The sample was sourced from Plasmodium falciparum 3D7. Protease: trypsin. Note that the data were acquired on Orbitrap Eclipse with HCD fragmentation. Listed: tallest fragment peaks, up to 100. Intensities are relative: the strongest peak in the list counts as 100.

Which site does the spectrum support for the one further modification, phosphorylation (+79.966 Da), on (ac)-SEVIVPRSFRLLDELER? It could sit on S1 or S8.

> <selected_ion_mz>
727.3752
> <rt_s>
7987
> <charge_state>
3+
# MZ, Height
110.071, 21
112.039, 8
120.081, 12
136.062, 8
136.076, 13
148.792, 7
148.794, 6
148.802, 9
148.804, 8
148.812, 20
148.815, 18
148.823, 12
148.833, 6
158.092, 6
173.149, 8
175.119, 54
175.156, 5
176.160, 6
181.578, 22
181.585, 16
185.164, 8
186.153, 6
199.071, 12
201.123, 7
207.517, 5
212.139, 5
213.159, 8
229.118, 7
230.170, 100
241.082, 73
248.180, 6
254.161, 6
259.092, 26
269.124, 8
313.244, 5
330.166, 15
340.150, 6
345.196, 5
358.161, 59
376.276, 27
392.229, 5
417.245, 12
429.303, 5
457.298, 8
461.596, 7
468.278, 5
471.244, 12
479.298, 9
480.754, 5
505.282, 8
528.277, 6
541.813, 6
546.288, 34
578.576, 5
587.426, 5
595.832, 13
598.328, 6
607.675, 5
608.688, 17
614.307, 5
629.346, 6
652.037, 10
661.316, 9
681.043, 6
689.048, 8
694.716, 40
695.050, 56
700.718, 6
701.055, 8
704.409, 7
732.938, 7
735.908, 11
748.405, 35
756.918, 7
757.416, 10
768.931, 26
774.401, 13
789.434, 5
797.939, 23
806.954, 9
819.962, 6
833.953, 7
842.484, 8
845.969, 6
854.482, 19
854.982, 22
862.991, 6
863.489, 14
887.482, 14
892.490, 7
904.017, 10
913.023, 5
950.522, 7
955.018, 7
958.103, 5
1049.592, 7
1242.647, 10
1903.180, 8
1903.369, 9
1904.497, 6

The assignment to S8 agrees with b2 at 259.092, b3 at 358.161 and b4 at 471.244, while the assignment to S1 does not. site: S8 | peptide: (ac)-SEVIVPRS(ph)FRLLDELER.

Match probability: 99%
Fragment ions:
120.081 → imm F
158.092 → y1-NH3
175.119 → y1
241.082 → b2-H2O
259.092 → b2
330.166 → a3
340.150 → b3-H2O
358.161 → b3
417.245 → y3
471.244 → b4
528.277 → y4-H2O
546.288 → y4
595.832 → y9++
598.328 → b10-H3PO4++
661.316 → y5
694.716 → precursor-H3PO4+++
695.050 → precursor-H3PO4+++ isotope
756.918 → y12-H3PO4++
757.416 → y12-H3PO4++ isotope
768.931 → b13-H3PO4++
774.401 → y6
862.991 → y14-H3PO4++
887.482 → y7
892.490 → b8-H3PO4